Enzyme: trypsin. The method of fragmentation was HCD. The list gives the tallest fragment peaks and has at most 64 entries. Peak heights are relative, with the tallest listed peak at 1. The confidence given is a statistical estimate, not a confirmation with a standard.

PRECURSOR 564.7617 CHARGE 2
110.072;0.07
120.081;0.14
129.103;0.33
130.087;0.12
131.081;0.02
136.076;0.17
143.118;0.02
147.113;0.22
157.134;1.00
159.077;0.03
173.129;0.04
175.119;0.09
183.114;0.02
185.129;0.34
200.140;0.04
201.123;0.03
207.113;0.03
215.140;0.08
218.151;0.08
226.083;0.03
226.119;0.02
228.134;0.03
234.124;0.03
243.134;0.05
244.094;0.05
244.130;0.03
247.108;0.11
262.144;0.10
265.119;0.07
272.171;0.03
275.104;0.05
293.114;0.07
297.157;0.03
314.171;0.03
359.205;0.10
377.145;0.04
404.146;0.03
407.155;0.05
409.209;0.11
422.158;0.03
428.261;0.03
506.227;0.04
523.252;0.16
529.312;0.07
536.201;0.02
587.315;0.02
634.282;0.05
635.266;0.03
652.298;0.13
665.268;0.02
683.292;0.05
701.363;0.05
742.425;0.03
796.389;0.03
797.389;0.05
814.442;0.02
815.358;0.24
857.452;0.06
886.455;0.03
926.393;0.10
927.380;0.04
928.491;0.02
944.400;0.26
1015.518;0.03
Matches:
1. ALEYENFDK | 99%
Mods: none
Calculated mass: 1127.5135 Da
Explained intensity: 76%
Bonds covered: 7 of 8
Neutral mass: 1127.509 Da
Residues whose order the peaks leave open: A1-L2
Fragment ions: 120.08 [immonium F]; 129.10 [y1-H2O]; 130.09 [y1-NH3]; 136.08 [immonium Y]; 147.11 [y1]; 157.13 [a2]; 185.13 [b2]; 215.14 [int(LE-CO)]; 226.08 [int(EN-H2O)]; 243.13 [int(LE)]; 244.09 [int(EN)]; 244.13 [y2-H2O]; 262.14 [y2]; 265.12 [int(EY-CO)]; 275.10 [int(EY-H2O)]; 293.11 [int(EY)]; 314.17 [b3]; 377.15 [int(NFD)]; 404.15 [int(EYE-H2O)]; 407.16 [int(YEN)]; 409.21 [y3]; 422.16 [int(EYE)]; 506.23 [y4-NH3]; 523.25 [y4]; 536.20 [int(EYEN)]; 634.28 [y5-H2O]; 635.27 [y5-NH3]; 652.30 [y5]; 815.36 [y6]; 926.39 [y7-H2O]; 927.38 [y7-NH3]; 944.40 [y7]